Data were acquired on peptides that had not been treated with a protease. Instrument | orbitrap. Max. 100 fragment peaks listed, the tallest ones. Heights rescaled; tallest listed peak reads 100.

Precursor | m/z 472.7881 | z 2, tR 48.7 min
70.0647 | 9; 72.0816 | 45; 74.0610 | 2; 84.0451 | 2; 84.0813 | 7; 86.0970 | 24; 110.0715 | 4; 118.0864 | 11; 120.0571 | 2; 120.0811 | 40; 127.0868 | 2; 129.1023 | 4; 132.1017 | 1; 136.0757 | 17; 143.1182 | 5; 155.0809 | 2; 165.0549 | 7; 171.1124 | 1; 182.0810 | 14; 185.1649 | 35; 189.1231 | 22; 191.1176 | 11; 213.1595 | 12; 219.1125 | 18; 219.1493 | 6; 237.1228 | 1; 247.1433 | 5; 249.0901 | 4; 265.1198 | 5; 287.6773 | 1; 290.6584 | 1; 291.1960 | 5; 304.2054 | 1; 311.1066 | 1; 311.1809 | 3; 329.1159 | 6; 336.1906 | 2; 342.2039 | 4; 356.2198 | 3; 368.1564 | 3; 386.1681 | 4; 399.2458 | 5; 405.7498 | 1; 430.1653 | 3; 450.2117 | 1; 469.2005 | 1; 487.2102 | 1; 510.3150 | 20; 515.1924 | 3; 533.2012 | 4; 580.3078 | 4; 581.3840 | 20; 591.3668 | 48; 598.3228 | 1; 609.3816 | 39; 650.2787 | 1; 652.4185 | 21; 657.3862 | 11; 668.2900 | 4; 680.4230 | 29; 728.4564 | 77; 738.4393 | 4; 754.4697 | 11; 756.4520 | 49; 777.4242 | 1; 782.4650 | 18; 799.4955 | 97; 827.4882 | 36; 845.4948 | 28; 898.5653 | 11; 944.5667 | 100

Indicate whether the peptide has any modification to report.
The answer is no.

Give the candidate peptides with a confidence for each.
- GPRAKVFAV (99%)

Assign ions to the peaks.
70.0647 → immonium P
72.0816 → immonium V
84.0813 → immonium K-NH3
118.0864 → y1
120.0811 → immonium F
127.0868 → a2
155.0809 → b2
171.1124 → y2-H2O
189.1231 → y2
247.1433 → b5-NH3²⁺
311.1809 → b3
336.1906 → y3
510.3150 → b5
581.3840 → a6
591.3668 → b6-H2O
609.3816 → b6
728.4564 → a7
738.4393 → b7-H2O
756.4520 → b7
799.4955 → a8
827.4882 → b8
944.5667 → parent

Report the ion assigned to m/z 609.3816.
m/z 609.3816 corresponds to b6, i.e. the first 6 residues (GPRAKV), charge 1+.

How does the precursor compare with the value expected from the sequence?
Taking 472.7874 as the calculated m/z, the error equals +1.4 ppm.

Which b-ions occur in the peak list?
b2, b3, b5, b6, b7 and b8.